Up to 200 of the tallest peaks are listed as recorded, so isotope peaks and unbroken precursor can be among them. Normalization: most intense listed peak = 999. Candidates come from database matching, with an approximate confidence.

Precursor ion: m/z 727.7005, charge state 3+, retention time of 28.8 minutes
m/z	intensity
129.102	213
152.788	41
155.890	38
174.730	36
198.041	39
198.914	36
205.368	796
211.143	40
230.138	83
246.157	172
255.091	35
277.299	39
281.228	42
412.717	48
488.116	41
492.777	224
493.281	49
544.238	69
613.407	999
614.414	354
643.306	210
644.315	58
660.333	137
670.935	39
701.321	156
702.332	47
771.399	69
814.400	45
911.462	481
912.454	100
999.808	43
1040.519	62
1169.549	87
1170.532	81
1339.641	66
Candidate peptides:
1. REEEVKAGIEEPLYYEAR | 99%
Molecular formula: C96H149N25O33
Monoisotopic mass: 2180.0750 Da
Precursor mass error: +2.2 ppm
Explained intensity: 30%
Bond coverage: 10 of 17
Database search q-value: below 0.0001
Measured neutral mass: 2180.080 Da
Order taken from the database: R1-E4, G8-I9, Y14-E16, A17-R18
Annotated peaks: 246.157 [y2], 412.717 [b7-H2O^2], 544.238 [b4], 643.306 [b5], 644.315 [b5 isotope], 701.321 [y5], 771.399 [b6], 814.400 [y6], 911.462 [y7], 1040.519 [y8], 1169.549 [y9], 1339.641 [y11]

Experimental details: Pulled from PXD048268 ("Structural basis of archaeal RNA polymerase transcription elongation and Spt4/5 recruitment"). Source species: Pyrococcus furiosus. Conditions of this sample: material: His-tag affinity eluate from cell lysate; genotype: His-tagged rpoD (RNA polymerase subunit D); treatment: pulldown bait: His-tagged RNA polymerase; time: 12 hours growth; medium: half-strength SME with yeast extract, peptone, pyruvate; setting: 95 °C, anaerobic. Proteolysis: trypsin. Data were collected on Q Exactive HF.